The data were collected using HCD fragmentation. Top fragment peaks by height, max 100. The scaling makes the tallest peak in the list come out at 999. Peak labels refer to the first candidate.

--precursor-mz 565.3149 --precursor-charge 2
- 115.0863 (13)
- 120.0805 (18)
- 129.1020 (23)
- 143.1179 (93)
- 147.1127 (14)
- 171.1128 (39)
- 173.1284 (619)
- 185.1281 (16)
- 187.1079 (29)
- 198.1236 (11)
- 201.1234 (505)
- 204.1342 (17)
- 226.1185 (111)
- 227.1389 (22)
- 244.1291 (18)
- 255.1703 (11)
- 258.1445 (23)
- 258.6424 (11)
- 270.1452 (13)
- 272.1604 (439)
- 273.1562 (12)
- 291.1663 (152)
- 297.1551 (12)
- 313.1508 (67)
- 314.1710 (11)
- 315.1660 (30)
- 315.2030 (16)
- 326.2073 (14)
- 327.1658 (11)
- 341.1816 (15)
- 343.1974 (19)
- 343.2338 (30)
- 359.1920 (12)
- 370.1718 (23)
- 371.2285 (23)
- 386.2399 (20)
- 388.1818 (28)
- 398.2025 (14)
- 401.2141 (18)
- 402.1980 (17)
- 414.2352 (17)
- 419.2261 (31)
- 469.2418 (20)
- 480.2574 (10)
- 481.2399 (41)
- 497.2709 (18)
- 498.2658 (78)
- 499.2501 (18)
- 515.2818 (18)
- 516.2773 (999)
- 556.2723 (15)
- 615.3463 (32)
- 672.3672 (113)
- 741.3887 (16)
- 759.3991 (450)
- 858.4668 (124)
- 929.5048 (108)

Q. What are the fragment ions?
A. y1 147.11, y2 204.13, y3 291.17, y4 419.23, y5 516.28, y6 615.35, y7 672.37, y8 759.40, y9 858.47, y10 929.50, b2 201.12, b3 272.16, b4 371.23, b6 515.28, y1-H2O 129.10, y2-NH3 187.11, y3-H2O 273.16, y4-H2O 401.21, y4-NH3 402.20, y5-H2O 498.27, y5-NH3 499.25, y8-H2O 741.39, b6-H2O 497.27, a2 173.13, a4 343.23, AV-CO internal 143.12, AV internal 171.11, LA internal 185.13, PQ-CO internal 198.12, PQ internal 226.12, VSG internal 244.13, AVS internal 258.14, PQS internal 313.15, AVSG internal 315.17, SGVP internal 341.18, VSGV internal 343.20, PQSG internal 370.17

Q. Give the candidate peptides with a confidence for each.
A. SLAVSGVPQSGK
Posterior probability: 0.99
Not ruled out: none

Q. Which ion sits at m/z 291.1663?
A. What appears at m/z 291.1663 is y3, namely the last 3 residues (SGK), charge 1+.

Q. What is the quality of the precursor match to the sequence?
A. The theoretical value, m/z 565.3142, yields a relative error of +1.2 ppm.